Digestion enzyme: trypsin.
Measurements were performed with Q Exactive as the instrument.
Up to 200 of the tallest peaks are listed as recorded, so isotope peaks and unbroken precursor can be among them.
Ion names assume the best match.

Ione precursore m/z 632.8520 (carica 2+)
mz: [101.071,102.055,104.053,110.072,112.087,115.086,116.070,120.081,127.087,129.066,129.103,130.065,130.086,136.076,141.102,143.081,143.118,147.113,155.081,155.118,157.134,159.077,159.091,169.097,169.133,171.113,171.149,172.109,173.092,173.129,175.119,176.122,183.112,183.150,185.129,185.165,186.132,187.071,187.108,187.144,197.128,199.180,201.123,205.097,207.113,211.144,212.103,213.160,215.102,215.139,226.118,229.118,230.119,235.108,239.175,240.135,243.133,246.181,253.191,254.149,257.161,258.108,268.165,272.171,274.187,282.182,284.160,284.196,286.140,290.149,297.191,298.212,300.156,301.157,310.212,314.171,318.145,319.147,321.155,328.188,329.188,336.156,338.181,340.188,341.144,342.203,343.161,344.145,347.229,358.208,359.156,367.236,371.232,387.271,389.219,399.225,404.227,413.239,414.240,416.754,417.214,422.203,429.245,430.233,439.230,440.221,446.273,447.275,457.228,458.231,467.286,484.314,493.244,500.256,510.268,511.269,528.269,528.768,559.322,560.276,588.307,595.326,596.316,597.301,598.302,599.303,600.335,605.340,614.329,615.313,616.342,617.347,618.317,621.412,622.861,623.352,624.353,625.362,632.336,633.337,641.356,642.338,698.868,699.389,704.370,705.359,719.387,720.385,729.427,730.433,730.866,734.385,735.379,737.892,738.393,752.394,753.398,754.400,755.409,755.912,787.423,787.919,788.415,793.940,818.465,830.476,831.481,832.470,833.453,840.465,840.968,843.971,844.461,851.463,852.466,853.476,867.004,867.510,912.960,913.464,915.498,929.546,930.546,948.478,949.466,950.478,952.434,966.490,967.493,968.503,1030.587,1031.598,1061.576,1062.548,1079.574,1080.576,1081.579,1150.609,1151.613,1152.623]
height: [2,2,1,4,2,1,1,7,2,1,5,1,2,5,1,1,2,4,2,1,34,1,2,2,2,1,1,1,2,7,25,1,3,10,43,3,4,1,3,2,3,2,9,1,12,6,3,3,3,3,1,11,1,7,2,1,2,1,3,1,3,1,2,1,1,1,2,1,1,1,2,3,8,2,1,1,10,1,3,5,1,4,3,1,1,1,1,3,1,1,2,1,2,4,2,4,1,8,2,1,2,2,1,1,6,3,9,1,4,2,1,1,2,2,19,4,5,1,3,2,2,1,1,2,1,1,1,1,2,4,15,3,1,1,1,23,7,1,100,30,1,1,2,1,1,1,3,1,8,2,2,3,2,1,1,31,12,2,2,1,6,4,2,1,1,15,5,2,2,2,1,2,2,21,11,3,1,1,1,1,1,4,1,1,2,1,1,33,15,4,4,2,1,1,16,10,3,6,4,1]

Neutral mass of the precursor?
A neutral mass of 1263.689 Da follows from (m/z − 1.00728) × 2.

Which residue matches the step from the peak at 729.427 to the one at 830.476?
Here the gap is 101.049, a match for threonine (T) with its residue mass of 101.048.

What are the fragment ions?
175.119 = y(1) | 274.187 = y(2) | 387.271 = y(3) | 559.322 = y(5) | 616.342 = y(6) | 729.427 = y(7) | 830.476 = y(8) | 929.546 = y(9) | 1030.587 = y(10) | 235.108 = b(2) | 336.156 = b(3) | 257.161 = y(2)-NH3 | 318.145 = b(3)-H2O | 417.214 = b(4)-H2O | 207.113 = a(2) | 286.140 = GDL internal | 328.188 = DLV internal | 343.161 = LGGD internal | 371.232 = VTLG internal | 112.087 = Imm-R-NH3 | 120.081 = Imm-F | 176.122 = y(1) isotope | 319.147 = b(3)-H2O isotope | 329.188 = DLV internal isotope | 617.347 = y(6) isotope | 730.433 = y(7) isotope | 831.481 = y(8) isotope | 930.546 = y(9) isotope | 1031.598 = y(10) isotope

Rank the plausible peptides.
SFTVTLGGDLVR, 0.90
Looks chimeric with: LALDVEIATYR, 2+, precursor 632.35. Ions: 185.129 = b(2) | 298.212 = b(3) | 338.181 = y(2) | 413.239 = b(4) | 439.230 = y(3) | 510.268 = y(4) | 623.352 = y(5) | 641.356 = b(6) | 752.394 = y(6) | 851.463 = y(7) | 966.490 = y(8) | 1079.574 = y(9) | 1150.609 = y(10)